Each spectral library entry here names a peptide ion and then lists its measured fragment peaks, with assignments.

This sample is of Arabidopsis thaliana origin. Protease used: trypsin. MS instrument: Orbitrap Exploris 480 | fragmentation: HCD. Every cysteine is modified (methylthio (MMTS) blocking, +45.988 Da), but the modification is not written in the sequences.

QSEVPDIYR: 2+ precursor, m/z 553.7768
120.081; 0.051
129.103; 0.089
130.066; 0.125
130.087; 0.050
136.076; 0.170 <imm Y>
143.082; 0.053
147.113; 0.122
159.092; 0.131
159.113; 0.070
170.093; 0.062
171.077; 0.048
175.120; 0.140 <y1>
198.088; 0.128 <b2-18>
199.072; 0.079 <b2-17>
213.088; 0.060 <internal PD>
216.099; 0.095 <b2>
227.293; 0.157
310.105; 0.081
310.178; 0.099
327.131; 0.126 <b3-18>
328.115; 0.102 <b3-17>
332.178; 0.134 <y5^2+>
345.142; 0.056 <b3>
358.153; 0.054
426.200; 0.058 <b4-18>
443.737; 0.101
451.268; 0.222 <y3>
472.249; 0.045
536.236; 0.052
544.774; 0.273 <precursor-18^2+>
566.296; 0.074 <y4>
646.323; 0.073 <y5-17>
652.306; 0.112
663.348; 1.000 <y5>
749.411; 0.099
753.354; 0.087
762.419; 0.137 <y6>
891.462; 0.139 <y7>
940.440; 0.047
978.490; 0.101 <y8>
Assignment confidence: 99%

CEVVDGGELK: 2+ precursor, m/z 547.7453
120.081; 0.121
122.010; 0.157 <a1>
126.055; 0.040
129.102; 0.233 <y1-18>
130.087; 0.078 <y1-17>
136.076; 0.108
147.113; 0.129 <y1>
171.150; 0.128 <internal VV-28>
175.120; 0.056
187.108; 0.036
188.021; 0.038
199.145; 0.048 <internal VV>
201.124; 0.035
203.049; 0.166
215.139; 0.086 <internal EL-28>
227.296; 0.176
233.043; 0.103
243.135; 0.053 <internal EL>
244.094; 0.073 <internal GGE>
251.052; 0.710 <a2>
260.198; 0.170 <y2>
262.021; 0.059
279.047; 1.000 <b2>
314.173; 0.049 <internal VVD>
315.204; 0.044
346.089; 0.080
359.120; 0.161 <internal DGGE>
378.116; 0.165 <b3>
389.167; 0.059
442.267; 0.176
446.263; 0.060 <y4>
458.189; 0.079
472.206; 0.046
503.284; 0.340 <y5>
557.258; 0.053
571.275; 0.048
618.310; 0.524 <y6>
717.379; 0.654 <y7>
816.448; 0.523 <y8>
847.514; 0.047
Assignment confidence: 99%

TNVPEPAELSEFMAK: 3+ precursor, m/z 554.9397
120.081; 0.121 <imm F>
129.066; 0.075
129.103; 0.091 <y1-18>
130.087; 0.072 <y1-17>
141.103; 0.088 <internal PA-28>
147.113; 0.132 <y1>
169.098; 0.132 <internal PA>
188.104; 0.058 <a2>
197.129; 0.072 <internal VP>
199.072; 0.070 <b2-17>
199.108; 0.173 <internal PE-28>
201.088; 0.065 <internal AE>
216.099; 1.000 <b2>
217.083; 0.113 <internal SE>
218.151; 0.221 <y2>
227.103; 0.355 <internal PE>
227.301; 0.092
270.146; 0.075
279.117; 0.053 <internal FM>
298.141; 0.302 <b3-17>
315.167; 0.430 <b3>
324.156; 0.076 <internal PEP>
326.172; 0.068 <internal VPE>
349.192; 0.183 <y3>
364.151; 0.197 <internal SEF>
395.194; 0.183 <b4-17>
412.221; 0.066 <b4>
496.261; 0.247 <y4>
524.236; 0.186 <b5-17>
541.263; 0.392 <b5>
561.780; 0.121 <y10^2+>
625.303; 0.187 <y5>
709.353; 0.096 <b7>
712.336; 0.708 <y6>
825.420; 0.320 <y7>
838.396; 0.109 <b8>
936.452; 0.093 <y8-18>
954.463; 0.230 <y8>
1025.500; 0.117 <y9>
1122.556; 0.151 <y10>
Assignment confidence: 99%